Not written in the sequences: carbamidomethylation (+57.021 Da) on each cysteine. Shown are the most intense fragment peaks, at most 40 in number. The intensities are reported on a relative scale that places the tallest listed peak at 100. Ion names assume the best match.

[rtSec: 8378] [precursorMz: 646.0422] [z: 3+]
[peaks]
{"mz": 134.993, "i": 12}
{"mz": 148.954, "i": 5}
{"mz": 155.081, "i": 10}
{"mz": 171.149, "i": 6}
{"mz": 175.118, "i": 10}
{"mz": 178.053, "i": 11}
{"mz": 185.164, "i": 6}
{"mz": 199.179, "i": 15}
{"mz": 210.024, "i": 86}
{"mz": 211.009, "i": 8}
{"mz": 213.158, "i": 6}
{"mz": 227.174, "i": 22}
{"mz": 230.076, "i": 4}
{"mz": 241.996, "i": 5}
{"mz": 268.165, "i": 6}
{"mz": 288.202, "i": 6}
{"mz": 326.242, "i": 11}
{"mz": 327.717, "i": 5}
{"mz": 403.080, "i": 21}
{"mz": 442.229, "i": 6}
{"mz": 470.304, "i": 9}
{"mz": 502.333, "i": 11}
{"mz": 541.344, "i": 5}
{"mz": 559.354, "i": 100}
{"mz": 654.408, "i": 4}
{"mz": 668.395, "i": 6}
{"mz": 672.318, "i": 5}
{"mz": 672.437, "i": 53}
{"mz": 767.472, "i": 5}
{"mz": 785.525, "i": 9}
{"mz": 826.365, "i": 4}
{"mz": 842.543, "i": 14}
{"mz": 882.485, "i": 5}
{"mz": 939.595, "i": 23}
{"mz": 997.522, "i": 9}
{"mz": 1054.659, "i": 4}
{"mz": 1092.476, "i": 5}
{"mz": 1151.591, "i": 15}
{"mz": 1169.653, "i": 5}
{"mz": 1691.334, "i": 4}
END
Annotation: 175.118 = y1 +R | 288.202 = y2 +L | 502.333 = y4 +TL | 559.354 = y5 +G | 672.437 = y6 +L | 785.525 = y7 +L | 842.543 = y8 +G | 939.595 = y9 +P | 470.304 = y9++ | 1169.653 = y11 +DD | 227.174 = b2 +IL | 326.242 = b3 +V | 668.395 = b6 +LDN | 882.485 = b8 +VD | 997.522 = b9 +D | 1151.591 = b11 +PG | 541.344 = y5-H2O | 327.717 = y6-H2O++ | 199.179 = a2 | 155.081 = internal PG | 185.164 = internal LV-CO | 213.158 = internal LV | 230.076 = internal DN | 268.165 = internal PGL | 442.229 = internal VLDN
Proposed peptides:
1. ILVLDNVDDPGLLGTLLR 0.99
PTMs: none; Chemical formula: C87H150N22O27; Calculated monoisotopic mass: 1935.1041 Da; Precursor error: +0.4 ppm; Share of listed intensity explained: 67%; Order taken from the database: L4-N6, T15-L16

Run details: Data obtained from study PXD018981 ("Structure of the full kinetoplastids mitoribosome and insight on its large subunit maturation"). The study covers Leishmania tarentolae and Trypanosoma cruzi cruzi. Proteins were cut into peptides with trypsin. Data acquired on Q Exactive.